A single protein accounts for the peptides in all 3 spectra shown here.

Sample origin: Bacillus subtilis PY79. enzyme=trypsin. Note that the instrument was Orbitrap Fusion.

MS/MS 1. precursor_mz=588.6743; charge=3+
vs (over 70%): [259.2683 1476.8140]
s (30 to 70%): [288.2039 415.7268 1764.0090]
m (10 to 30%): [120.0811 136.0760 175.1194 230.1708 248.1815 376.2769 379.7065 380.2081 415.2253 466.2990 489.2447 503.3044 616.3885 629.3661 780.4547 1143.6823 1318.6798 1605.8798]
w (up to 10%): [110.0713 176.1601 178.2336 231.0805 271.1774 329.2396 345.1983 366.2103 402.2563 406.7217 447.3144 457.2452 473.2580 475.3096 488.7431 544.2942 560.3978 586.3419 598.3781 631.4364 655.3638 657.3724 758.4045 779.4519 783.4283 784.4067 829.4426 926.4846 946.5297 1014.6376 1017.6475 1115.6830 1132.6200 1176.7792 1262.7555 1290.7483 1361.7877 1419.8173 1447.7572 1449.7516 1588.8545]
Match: [+229.1629]-DAQIK[+229.1629]EFADLR
Confidence: 98%
Other contenders: -
Peak identities:
b9 1476.8140
y2 288.2039
parent 1764.0090
tag ion 230.1708
b6 1143.6823
immonium F 120.0811
y1 175.1194
b7 1290.7483
b3 544.2942
b5 1014.6376
b1 345.1983
y4-NH3 457.2452
b8 1361.7877
y10 1419.8173
a7 1262.7555
a6 1115.6830
y2-NH3 271.1774
b4 657.3724

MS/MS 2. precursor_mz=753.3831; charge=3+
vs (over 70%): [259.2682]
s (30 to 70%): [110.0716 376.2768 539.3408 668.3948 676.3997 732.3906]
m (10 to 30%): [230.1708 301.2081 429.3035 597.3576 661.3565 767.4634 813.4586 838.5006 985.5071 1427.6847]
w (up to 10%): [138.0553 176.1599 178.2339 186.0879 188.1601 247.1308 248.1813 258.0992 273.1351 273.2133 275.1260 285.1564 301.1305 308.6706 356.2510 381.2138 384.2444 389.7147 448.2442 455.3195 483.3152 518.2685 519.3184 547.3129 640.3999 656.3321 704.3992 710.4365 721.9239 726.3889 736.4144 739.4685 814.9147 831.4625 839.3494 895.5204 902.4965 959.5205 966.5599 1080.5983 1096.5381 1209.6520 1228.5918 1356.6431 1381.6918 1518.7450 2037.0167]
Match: [+229.1629]-AM[+15.9949]VNAVAGANEGDHHYK[+229.1629]
Confidence: 99%
Other contenders: -
Peak identities:
y2 539.3408
y3 676.3997
y1 376.2768
b5 732.3906
immonium H 110.0716
b5-CH4SO 668.3948
tag ion 230.1708
y4 813.4586
b6-CH4SO 767.4634
b4-CH4SO 597.3576
b4 661.3565
y11 1427.6847
b7-CH4SO 838.5006
y6 985.5071
b1 301.2081
a1 273.2133
b13-CH4SO 1381.6918
b8-CH4SO 895.5204
b6 831.4625
b2-CH4SO 384.2444
b3-CH4SO 483.3152
b9-CH4SO 966.5599
b2 448.2442
y7-H2O 1096.5381
HH internal 275.1260
b10-CH4SO 1080.5983
b7 902.4965
y10 1356.6431
b8 959.5205
HY-CO internal 273.1351
HY internal 301.1305
b3 547.3129
b14-CH4SO 1518.7450
VNA internal 285.1564
a5 704.3992
a3 519.3184
HH-CO internal 247.1308
y8 1228.5918
b11-CH4SO 1209.6520
NA internal 186.0879

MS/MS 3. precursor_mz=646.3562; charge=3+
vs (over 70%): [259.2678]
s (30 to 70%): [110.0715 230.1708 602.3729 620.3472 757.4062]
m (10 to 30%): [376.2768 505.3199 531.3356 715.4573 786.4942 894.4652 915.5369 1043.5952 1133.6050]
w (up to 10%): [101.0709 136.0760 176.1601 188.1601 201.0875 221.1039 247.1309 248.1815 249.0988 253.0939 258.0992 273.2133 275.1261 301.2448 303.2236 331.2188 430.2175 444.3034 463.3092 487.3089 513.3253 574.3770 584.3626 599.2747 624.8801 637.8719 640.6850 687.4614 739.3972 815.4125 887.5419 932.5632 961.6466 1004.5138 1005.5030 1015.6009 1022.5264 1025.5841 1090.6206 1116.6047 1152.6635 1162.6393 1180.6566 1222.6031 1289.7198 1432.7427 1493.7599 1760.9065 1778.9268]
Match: [+229.1629]-TLSAIAEQHHDEK[+229.1629]
Confidence: 99%
Other contenders: -
Peak identities:
y4 757.4062
tag ion 230.1708
immonium H 110.0715
y3 620.3472
b4 602.3729
b5 715.4573
y2 505.3199
b7 915.5369
b6 786.4942
y1 376.2768
b8 1043.5952
y5 894.4652
b3 531.3356
b1 331.2188
b2 444.3034
HD internal 253.0939
b4-H2O 584.3626
b9 1180.6566
b11 1432.7427
a4 574.3770
y8 1222.6031
a7 887.5419
a5 687.4614
a8 1015.6009
y2-H2O 487.3089
y6-H2O 1004.5138
HH internal 275.1261
y4-H2O 739.3972
immonium Q 101.0709
b3-H2O 513.3253
a1 303.2236
y11 1493.7599
y6 1022.5264
AE internal 201.0875
b9-H2O 1162.6393
y6-NH3 1005.5030
HH-CO internal 247.1309
b8-H2O 1025.5841
a9 1152.6635
parent-NH3^3 640.6850

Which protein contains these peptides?
Proline--tRNA ligase (proS, O31755).

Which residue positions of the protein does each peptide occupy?
AMVNAVAGANEGDHHYK (352-368), DAQIKEFADLR (375-385), TLSAIAEQHHDEK (448-460).

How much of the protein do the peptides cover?
7%, that is 41 of 564 residues.